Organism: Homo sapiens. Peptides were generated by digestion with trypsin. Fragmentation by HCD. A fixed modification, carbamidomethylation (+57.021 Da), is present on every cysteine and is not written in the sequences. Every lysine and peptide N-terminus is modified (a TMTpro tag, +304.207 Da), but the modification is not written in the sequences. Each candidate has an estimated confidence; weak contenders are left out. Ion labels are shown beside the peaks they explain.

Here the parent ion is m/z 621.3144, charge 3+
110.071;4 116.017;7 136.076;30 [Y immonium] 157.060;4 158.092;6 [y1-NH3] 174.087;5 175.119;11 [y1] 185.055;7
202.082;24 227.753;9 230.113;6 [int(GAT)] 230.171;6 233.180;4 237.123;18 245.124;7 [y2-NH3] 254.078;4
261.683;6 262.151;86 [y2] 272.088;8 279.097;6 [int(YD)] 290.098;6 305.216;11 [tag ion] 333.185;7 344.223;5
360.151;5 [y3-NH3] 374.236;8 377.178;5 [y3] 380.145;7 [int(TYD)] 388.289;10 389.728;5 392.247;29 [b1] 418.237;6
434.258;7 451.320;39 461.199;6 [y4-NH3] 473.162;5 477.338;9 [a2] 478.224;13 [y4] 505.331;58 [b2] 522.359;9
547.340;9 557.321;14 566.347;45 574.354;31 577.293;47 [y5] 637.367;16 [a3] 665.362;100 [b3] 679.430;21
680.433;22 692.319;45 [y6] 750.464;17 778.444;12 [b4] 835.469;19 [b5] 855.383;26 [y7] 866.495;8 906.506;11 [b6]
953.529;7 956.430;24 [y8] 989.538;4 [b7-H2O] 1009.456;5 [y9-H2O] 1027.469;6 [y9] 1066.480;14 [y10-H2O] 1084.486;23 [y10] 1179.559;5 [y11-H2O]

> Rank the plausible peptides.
{"SLCIGATYDVTDSR": 0.99}

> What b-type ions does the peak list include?
b1, b2, b3, b4, b5 and b6.

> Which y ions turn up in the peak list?
y1, y2, y3, y4, y5, y6, y7, y8, y9 and y10.